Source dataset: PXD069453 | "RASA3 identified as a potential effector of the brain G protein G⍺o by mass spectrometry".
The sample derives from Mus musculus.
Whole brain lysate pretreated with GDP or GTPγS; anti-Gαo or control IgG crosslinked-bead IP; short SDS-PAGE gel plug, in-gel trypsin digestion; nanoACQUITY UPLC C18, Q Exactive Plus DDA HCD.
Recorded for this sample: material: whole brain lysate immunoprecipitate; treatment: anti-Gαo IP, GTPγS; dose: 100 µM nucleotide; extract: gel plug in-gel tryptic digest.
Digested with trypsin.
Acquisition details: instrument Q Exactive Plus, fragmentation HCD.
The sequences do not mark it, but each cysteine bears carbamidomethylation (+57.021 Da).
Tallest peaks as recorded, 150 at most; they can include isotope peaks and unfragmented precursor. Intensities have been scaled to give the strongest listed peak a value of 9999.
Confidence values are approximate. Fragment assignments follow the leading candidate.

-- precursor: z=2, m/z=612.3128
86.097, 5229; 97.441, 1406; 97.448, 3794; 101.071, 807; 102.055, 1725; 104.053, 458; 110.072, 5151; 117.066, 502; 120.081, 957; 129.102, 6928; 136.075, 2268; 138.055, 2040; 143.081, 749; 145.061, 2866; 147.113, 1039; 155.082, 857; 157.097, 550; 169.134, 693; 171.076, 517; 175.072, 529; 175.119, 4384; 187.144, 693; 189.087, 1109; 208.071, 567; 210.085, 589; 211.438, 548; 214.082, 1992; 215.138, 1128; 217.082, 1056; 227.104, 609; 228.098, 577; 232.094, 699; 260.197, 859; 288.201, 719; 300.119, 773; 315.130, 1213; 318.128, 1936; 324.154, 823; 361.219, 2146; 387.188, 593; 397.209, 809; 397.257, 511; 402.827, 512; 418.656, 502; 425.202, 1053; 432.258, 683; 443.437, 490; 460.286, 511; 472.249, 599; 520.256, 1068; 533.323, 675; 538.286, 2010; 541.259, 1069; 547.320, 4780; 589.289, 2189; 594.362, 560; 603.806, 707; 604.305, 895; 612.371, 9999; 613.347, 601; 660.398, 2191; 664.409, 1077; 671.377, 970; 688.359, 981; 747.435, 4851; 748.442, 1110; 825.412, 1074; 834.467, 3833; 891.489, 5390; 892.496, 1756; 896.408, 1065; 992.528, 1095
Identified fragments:
- 175.119: y1+
- 361.219: y3+
- 460.286: y4+
- 547.320: y5+
- 660.398: y6+
- 747.435: y7+
- 834.467: y8+
- 891.489: y9+
- 992.528: y10+
- 145.061: b2+
- 232.094: b3+
- 214.082: b3-H2O+
- 315.130: b4-H2O+
- 117.066: a2+
- 603.806: parent-NH3++
- 171.076: int. ST-H2O
- 175.072: int. SS
- 189.087: int. ST
- 86.097: L/I immonium
- 604.305: parent-NH3++ iso1
- 748.442: y7+ iso1
- 892.496: y9+ iso1
Candidate: SGSTGSSLSVSVR [confident]
PTMs: none
Formula: C48H86N16O21
Calculated mass: 1222.6153 Da
Precursor error: -3.5 ppm
Cleavages seen: 10 of 12
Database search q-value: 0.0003
Source protein: Brefeldin A-inhibited guanine nucleotide-exchange protein 3 (Arfgef3, Q3UGY8)
Position in protein: 2088-2100